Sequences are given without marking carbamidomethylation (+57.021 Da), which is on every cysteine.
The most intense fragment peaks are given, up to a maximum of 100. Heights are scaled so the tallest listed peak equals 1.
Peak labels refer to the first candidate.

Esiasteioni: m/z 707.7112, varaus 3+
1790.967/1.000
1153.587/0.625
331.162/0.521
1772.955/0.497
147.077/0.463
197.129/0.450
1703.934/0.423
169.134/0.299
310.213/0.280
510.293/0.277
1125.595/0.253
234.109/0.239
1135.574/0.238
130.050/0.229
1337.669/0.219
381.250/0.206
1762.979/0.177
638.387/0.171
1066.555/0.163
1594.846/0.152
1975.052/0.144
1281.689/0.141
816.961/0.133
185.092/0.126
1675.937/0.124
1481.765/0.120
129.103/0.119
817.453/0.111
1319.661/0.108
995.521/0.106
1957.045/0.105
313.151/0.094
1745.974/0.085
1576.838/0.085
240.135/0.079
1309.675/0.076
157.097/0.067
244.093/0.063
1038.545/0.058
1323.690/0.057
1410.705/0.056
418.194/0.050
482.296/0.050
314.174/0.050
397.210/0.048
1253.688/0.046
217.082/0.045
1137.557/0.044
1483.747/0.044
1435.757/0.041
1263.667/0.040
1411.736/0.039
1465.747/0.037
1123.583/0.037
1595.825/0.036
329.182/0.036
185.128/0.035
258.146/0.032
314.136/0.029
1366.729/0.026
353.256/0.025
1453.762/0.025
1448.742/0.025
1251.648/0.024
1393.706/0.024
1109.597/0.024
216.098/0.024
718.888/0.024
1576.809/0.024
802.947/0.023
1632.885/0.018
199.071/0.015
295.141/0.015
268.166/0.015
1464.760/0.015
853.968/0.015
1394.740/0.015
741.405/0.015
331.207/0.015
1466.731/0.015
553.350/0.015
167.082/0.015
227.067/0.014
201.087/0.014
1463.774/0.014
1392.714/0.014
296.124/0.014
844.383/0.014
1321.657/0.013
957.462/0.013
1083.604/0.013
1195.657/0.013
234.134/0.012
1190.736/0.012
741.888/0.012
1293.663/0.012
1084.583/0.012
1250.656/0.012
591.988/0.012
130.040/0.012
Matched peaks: 1790.97 b17, 331.16 y3, 1772.96 b17-18, 147.08 y1, 197.13 b2, 1703.93 b16, 169.13 a2, 310.21 b3, 510.29 b5, 234.11 y2, 130.05 y1-17, 381.25 b4, 1762.98 a17, 638.39 b6, 1975.05 b19, 185.09 internal SP, 1675.94 a16, 1957.05 b19-18, 313.15 y3-18, 240.14 internal EK-18, 157.10 internal SP-28, 418.19 y4, 482.30 a5, 314.17 internal IAE, 217.08 y2-17, 1483.75 y14, 329.18 internal AEK, 185.13 internal IA, 258.15 internal EK, 314.14 y3-17, 353.26 a4, 216.10 y2-18, 1632.89 b15, 553.35 internal PVLSR, 167.08 internal SP-18, 201.09 internal AE, 1190.74 b11
Matches:
- PVIAEKPVLSRPESEASPSQ (confidence 99%)
Mods: none
Elemental formula: C92H153N25O32
Calculated monoisotopic mass: 2120.1113 Da
Matched intensity: 62%
Bond coverage: 11 of 19
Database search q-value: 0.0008
Protein match: Vacuolar protein sorting-associated protein 26 (LOC113505141, A0A7E5WTK7)

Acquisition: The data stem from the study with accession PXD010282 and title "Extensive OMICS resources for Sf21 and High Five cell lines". The study's record names Spodoptera frugiperda and Trichoplusia ni. Experimental condition: strain: High Five; material: cells; extract: tryptic peptides, high pH reversed-phase prefractionated; method: MaxQuant Andromeda peak list, HCD FTMS. Cleavage enzyme: trypsin. Peaks come from MaxQuant's processed lists, in which most multiply charged fragments are given as 1+.